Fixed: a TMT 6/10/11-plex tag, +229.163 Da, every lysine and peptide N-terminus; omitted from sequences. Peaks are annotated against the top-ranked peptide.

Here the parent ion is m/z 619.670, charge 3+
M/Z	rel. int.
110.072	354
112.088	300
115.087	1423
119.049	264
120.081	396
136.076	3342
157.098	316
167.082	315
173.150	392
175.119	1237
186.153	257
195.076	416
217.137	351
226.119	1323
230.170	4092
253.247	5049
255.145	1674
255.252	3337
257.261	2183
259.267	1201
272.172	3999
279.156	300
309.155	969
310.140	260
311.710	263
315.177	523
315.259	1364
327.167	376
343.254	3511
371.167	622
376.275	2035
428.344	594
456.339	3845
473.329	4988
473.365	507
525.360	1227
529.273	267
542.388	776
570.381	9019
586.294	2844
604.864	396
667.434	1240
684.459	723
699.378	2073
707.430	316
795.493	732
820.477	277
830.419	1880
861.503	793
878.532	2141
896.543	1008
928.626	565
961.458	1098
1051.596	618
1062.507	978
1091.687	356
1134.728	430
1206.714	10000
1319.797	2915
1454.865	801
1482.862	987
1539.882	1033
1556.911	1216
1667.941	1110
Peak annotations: 112.088 R-NH3 immonium, 175.119 y1, 226.119 internal-PQ, 230.170 tag ion, 255.145 y2-NH3, 272.172 y2, 309.155 internal-PQT-H2O, 315.259 a1, 327.167 internal-PQT, 343.254 b1, 428.344 a2, 456.339 b2, 529.273 y4, 542.388 a3, 570.381 b3, 586.294 y5, 667.434 b4, 699.378 y6, 795.493 b5, 830.419 y7, 878.532 b6-H2O, 896.543 b6, 961.458 y8, 1062.507 y9
Best match: LINPQTMMLGQEPR - 0.99
Molecular formula: C77[13C]4H138N21[15N]O23S2
Theoretical neutral mass: 1855.9851 Da
Bond coverage: 12 of 13
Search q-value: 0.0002
Observed mass: 1855.988 Da
Further peaks fit a co-eluting peptide: LIDKYDLYGQVAYPK (4+), giving 376.275 y1, 473.329 y2, 707.430 y4, 928.626 b4, 1091.687 b5, 1206.714 b6, 1319.797 b7, 1482.862 b8, 1539.882 b9, 1667.941 b10

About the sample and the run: Species of origin: Lathyrus oleraceus subsp. oleraceus. Conditions of this sample: material: seed protein isolate. Digestion protease: trypsin. What were the spectra measured on? Q Exactive.